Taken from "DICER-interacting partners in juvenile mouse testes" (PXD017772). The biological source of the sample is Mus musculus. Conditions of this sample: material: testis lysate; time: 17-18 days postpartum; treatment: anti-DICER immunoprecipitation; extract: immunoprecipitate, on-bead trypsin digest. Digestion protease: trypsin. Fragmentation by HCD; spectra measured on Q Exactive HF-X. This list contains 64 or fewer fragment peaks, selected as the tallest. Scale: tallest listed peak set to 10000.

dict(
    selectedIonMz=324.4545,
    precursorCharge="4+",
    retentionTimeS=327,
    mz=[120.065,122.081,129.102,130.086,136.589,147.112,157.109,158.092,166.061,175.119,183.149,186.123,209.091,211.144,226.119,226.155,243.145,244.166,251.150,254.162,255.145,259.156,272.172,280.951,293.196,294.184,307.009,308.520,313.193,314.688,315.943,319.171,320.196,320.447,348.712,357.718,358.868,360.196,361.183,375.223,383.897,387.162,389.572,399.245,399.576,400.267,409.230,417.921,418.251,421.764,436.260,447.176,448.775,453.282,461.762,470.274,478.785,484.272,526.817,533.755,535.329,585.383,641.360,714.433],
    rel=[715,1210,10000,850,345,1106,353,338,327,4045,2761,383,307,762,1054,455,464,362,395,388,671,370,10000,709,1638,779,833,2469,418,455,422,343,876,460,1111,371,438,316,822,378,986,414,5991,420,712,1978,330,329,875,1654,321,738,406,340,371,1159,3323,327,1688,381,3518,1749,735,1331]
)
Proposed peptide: KPLNKEGKKPR
Confidence in the match: 0.99
Calculated mass: 1293.7881 Da
Precursor error: +0.6 ppm
Matched intensity: 61%
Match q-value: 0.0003
Organism: Mus musculus
Order not shown by the fragments: G7-K8
Labelled peaks: [(175.119, "y1"), (272.172, "y2"), (136.589, "y2^2"), (400.267, "y3"), (585.383, "y5"), (293.196, "y5^2"), (714.433, "y6"), (357.718, "y6^2"), (421.764, "y7^2"), (478.785, "y8^2"), (535.329, "y9^2"), (389.572, "y10^3"), (226.155, "b2"), (453.282, "b4"), (157.109, "y1-H2O"), (158.092, "y1-NH3"), (254.162, "y2-H2O"), (255.145, "y2-NH3"), (348.712, "y6-H2O^2"), (470.274, "y8-NH3^2"), (526.817, "y9-NH3^2"), (436.260, "b4-NH3"), (375.223, "b7-H2O^2"), (320.196, "parent-NH3^4"), (183.149, "int(PL-CO)"), (186.123, "int(GK)"), (211.144, "int(PL)"), (243.145, "int(NK)"), (320.447, "parent-NH3^4 iso1")]